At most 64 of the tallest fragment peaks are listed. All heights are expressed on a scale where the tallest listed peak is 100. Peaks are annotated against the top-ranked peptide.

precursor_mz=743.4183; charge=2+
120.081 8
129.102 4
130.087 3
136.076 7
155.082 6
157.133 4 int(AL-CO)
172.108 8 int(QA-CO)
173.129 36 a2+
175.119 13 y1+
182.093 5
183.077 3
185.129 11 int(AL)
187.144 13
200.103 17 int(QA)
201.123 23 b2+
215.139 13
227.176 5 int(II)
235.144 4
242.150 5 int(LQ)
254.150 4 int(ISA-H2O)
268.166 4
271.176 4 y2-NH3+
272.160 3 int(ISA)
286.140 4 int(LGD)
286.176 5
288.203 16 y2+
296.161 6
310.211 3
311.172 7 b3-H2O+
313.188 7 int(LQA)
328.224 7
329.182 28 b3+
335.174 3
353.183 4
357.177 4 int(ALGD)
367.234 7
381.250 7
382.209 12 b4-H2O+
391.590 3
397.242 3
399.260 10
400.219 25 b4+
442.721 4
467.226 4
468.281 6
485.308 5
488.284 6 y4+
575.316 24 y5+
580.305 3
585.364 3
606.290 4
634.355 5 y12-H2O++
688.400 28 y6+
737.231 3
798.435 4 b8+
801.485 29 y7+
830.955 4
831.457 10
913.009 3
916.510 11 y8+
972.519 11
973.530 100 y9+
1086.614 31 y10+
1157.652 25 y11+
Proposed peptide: SLQALGDIISAELR (confidence 99%)
Modifications: none | Mass error: +1.5 ppm | Cleavages seen: 11 of 13 | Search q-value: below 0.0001 | Protein: Phenylalanine--tRNA ligase alpha subunit (farsa, A0A8C4HAG0) | Organism: Dicentrarchus labrax | Observed mass: 1484.822 Da

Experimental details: The sample is from Dicentrarchus labrax. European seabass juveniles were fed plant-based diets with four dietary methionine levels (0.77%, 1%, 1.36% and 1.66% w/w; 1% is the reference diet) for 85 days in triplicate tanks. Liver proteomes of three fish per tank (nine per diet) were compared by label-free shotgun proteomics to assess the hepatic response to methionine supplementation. Sample details: material: liver; time: 85 days of feeding. Protein digestion was performed with trypsin. Acquisition was done on Q Exactive.